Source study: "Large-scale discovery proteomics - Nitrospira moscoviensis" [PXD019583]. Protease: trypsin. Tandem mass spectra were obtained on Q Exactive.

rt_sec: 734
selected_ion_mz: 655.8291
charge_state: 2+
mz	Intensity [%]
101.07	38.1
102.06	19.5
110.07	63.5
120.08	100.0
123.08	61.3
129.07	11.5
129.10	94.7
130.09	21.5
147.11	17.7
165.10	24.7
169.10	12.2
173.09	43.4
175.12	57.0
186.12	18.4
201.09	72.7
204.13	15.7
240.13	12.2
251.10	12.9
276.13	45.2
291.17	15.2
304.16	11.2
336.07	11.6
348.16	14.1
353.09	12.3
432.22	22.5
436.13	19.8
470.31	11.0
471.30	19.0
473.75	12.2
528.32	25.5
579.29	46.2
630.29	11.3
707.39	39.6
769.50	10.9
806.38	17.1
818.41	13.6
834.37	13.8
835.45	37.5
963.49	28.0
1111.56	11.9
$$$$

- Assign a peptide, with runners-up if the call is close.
  1. AEFQQKFQER, almost certain

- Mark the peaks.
  120.08	F immonium
201.09	b2
175.12	y1
579.29	y4
276.13	int FQ
173.09	a2
707.39	y5
101.07	Q immonium
835.45	y6
963.49	y7
432.22	y3
102.06	E immonium
348.16	b3
818.41	y6-NH3
473.75	y7-NH3^2+
304.16	y2

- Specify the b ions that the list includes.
  b2 and b3.

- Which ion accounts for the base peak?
  The identity of the m/z 120.08 peak is F immonium: the immonium ion of phenylalanine.

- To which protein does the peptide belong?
  Tyrosine--tRNA ligase (tyrS, A0A0K2GCB0), residues 306 to 315.